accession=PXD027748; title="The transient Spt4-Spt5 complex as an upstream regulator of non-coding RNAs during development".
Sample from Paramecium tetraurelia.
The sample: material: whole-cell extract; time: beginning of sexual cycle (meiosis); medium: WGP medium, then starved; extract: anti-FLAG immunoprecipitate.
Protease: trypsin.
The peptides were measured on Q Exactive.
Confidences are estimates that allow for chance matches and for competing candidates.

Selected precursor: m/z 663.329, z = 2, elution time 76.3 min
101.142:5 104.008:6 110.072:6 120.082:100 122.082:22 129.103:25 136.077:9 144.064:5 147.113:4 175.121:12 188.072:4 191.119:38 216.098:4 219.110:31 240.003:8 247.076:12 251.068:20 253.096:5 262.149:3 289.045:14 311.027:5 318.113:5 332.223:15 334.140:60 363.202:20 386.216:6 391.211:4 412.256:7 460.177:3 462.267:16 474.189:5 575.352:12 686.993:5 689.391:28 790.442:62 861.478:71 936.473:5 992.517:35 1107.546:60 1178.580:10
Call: FADMATNLVTSR
Posterior probability: 0.99
Bonds covered: 11 of 11
Measured neutral mass: 1324.643 Da
Fragment annotation: imm. F = 120.082 | y1 = 175.121 | a2 = 191.119 | int TN = 216.098 | b2 = 219.110 | int DM = 247.076 | y2 = 262.149 | int ADM = 318.113 | b3 = 334.140 | y3 = 363.202 | y4 = 462.267 | y5 = 575.352 | y6 = 689.391 | y7 = 790.442 | y8 = 861.478 | y9 = 992.517 | y10 = 1107.546 | y11 = 1178.580